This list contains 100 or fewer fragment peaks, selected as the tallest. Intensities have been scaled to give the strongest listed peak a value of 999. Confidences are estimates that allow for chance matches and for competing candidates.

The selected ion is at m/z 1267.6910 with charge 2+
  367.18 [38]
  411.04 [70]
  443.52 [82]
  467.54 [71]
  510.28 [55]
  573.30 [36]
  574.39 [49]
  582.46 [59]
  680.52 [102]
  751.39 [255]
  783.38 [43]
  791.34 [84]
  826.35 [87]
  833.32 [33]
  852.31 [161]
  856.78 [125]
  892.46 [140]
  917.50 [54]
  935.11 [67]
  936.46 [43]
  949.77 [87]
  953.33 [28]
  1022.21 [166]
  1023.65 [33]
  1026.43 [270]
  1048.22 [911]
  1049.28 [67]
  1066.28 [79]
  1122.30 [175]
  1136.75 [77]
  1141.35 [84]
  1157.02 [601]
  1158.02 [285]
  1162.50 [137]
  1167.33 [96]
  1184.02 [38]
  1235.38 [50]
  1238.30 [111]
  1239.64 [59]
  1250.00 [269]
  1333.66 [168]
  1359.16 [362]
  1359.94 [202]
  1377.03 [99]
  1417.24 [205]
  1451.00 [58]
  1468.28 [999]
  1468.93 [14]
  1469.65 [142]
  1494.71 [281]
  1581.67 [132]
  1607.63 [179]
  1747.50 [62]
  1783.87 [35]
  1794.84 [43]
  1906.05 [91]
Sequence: [Delta:H(2)C(2)]-LQVGEVVTTIPTIGFNVETVTYK [0.40]
Observed mass: 2533.367 Da
Marked peaks: 1468.28 = y13, 1048.22 = b10-H2O, 751.39 = b7, 852.31 = b8, 892.46 = y16(2+), 1581.67 = y14 or b15, 1906.05 = b18-H2O, 791.34 = y14(2+), 1066.28 = b10, 411.04 = y3, 1049.28 = b10-H2O+i, 510.28 = y4, 1794.84 = b17, 367.18 = b3, 1783.87 = y16

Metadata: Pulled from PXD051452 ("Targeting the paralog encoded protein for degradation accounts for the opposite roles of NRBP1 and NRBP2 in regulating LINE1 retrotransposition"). Species of origin: Homo sapiens. Conditions of this sample: strain: MCF-7; material: cells; extract: immunoprecipitate, in-gel trypsin digest. The digestion used trypsin. Fragments were measured at unit resolution, so match them within 0.5 m/z.